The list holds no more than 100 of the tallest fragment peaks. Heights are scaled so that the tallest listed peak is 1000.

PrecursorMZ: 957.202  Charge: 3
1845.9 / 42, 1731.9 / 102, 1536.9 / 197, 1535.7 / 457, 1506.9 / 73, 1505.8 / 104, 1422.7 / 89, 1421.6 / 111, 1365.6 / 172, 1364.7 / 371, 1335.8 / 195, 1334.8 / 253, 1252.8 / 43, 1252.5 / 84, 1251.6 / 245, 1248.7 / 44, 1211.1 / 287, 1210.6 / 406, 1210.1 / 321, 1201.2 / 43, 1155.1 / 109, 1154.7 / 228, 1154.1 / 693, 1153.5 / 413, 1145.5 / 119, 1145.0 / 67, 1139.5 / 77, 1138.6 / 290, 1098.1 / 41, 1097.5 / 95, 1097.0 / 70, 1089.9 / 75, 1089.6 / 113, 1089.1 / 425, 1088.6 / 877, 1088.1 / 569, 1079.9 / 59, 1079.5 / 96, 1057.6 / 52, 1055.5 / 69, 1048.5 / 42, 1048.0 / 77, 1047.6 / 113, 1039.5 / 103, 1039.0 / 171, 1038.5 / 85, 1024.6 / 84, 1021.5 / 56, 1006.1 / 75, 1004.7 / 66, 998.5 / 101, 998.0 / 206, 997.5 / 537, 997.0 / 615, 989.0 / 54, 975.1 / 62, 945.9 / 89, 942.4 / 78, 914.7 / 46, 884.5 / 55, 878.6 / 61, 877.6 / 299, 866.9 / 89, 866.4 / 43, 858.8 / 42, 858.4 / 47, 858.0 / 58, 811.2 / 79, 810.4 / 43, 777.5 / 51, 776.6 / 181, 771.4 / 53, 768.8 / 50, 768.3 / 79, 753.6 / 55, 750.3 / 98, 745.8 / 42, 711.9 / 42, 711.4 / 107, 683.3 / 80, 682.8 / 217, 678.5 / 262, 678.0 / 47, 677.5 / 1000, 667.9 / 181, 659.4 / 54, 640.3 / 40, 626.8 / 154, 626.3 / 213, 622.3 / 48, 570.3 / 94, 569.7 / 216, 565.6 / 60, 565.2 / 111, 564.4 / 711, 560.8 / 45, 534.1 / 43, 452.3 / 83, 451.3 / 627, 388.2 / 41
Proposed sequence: (+304.21)-MSVQSDDALLGNPVNFTVILK(+304.21)
Confidence: 0.99
Lower-ranked matches: -
PTMs: a TMTpro tag on the N-terminus and a TMTpro tag on K21 | Calculated mass: 2868.5916 Da | Intensity explained: 60% | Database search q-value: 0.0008 | Observed mass: 2868.584 Da
Peak identities: 451.3 [y1+]; 452.3 [y1+ isotope]; 564.4 [y2+]; 569.7 [b8++ or y7++]; 622.3 [b3+]; 626.3 [b9++]; 659.4 [y3-H2O+]; 667.9 [y9++]; 677.5 [y3+]; 682.8 [b10++]; 711.4 [b11++]; 750.3 [b4+]; 753.6 [y11++]; 768.3 [b12++]; 776.6 [y4+]; 777.5 [y4+ isotope]; 866.9 [b14++ or y13++]; 877.6 [y5+]; 878.6 [y5+ isotope]; 997.0 [b16++]; 1024.6 [y6+]; 1038.5 [b17-H2O++]; 1039.5 [a7+]; 1047.6 [b17++]; 1088.1 [b18-H2O++]; 1097.5 [b18++]; 1138.6 [y7+ or b8+]; 1154.1 [b19++]; 1201.2 [b20-H2O++]; 1210.6 [b20++]; 1251.6 [b9+]; 1252.5 [b9+ isotope]; 1334.8 [y9+]; 1335.8 [y9+ isotope]; 1364.7 [b10+]; 1365.6 [b10+ isotope]; 1421.6 [b11+]; 1422.7 [b11+ isotope]; 1505.8 [y11+]; 1506.9 [y11+ isotope]; 1535.7 [b12+]; 1536.9 [b12+ isotope]; 1731.9 [b14+]; 1845.9 [b15+]

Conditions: Organism(s): Macaca mulatta. Sample conditions: run type: fraction series; material: seminal fluid; mixed conditions: pre-THC, moderate THC, heavy THC and post-discontinuation samples plus pooled reference. Protease used: trypsin. Acquired on Orbitrap Fusion. MS2 resolution: low (0.5 m/z tolerance).